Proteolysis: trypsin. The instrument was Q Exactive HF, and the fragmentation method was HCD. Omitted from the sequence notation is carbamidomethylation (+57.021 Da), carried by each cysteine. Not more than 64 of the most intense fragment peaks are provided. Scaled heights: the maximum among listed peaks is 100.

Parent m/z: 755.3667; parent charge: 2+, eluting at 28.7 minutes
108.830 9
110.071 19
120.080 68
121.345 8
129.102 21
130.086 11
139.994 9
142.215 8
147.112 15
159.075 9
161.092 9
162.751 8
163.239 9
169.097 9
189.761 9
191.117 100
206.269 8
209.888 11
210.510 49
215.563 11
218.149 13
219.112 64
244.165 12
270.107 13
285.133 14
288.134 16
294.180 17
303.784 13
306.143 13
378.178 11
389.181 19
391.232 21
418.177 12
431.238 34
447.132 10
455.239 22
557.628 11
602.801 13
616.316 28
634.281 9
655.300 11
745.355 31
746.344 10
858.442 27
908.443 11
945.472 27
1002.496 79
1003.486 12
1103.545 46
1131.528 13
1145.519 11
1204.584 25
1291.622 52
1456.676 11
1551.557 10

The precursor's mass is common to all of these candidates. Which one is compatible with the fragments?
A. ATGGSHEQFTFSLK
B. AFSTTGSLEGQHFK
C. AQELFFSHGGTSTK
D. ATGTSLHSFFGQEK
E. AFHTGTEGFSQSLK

Answer: B (AFSTTGSLEGQHFK).

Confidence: very high, 99%
Labelled peaks: 110.071: imm. H, 120.080: imm. F, 129.102: y1-H2O, 130.086: y1-NH3, 147.112: y1, 159.075: internal TG, 191.117: a2, 219.112: b2, 285.133: internal HF, 288.134: b3-H2O, 294.180: y2, 306.143: b3, 389.181: b4-H2O, 431.238: y3, 602.801: y11++, 616.316: y5, 634.281: b7-H2O, 745.355: y6, 858.442: y7, 945.472: y8, 1002.496: y9, 1103.545: y10, 1204.584: y11, 1291.622: y12